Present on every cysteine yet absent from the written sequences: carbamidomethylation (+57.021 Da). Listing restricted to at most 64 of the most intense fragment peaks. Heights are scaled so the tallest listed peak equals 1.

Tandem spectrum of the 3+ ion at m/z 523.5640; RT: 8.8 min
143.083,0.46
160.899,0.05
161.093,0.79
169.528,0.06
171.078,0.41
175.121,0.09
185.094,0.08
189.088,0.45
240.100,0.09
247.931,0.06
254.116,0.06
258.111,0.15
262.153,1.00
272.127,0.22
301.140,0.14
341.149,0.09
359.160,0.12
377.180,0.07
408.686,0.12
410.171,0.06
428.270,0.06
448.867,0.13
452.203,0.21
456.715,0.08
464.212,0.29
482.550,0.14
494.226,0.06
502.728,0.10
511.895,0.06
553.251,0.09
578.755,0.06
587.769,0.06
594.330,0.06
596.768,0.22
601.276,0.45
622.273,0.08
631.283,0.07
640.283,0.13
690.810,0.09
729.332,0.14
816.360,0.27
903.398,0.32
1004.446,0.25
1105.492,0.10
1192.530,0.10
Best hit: STTSSTTSSQHSDSR (confidence 0.99)
Molecular formula: C58H97N21O30
Calculated monoisotopic mass: 1567.6710 Da
Bond coverage: 11 of 14
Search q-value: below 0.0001
Residues the ladder does not order: S1-T2, S4-T6
Assignments:
161.093,a2
171.078,b2-H2O
175.121,y1
189.088,b2
262.153,y2
272.127,b3-H2O
301.140,y5++
359.160,b4-H2O
377.180,y3
408.686,y7++
452.203,y8++
464.212,y4
502.728,y9++
553.251,b11++
587.769,y11-H2O++
596.768,b12++
601.276,y5
631.283,y12-H2O++
640.283,y12++
690.810,y13++
729.332,y6
816.360,y7
903.398,y8
1004.446,y9
1105.492,b11
1192.530,b12

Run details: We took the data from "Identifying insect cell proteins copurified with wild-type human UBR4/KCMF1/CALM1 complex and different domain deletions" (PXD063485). Sampled organism(s): Trichoplusia ni. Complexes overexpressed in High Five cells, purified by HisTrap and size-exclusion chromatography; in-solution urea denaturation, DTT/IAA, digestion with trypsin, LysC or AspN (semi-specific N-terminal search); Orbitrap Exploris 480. The sample: strain: High Five cells; material: purified recombinant human UBR4/KCMF1/CALM1 complex with copurified insect proteins; extract: HisTrap affinity and size-exclusion purification. Proteins were subjected to digestion with trypsin. Acquisition: HCD on Orbitrap Exploris 480.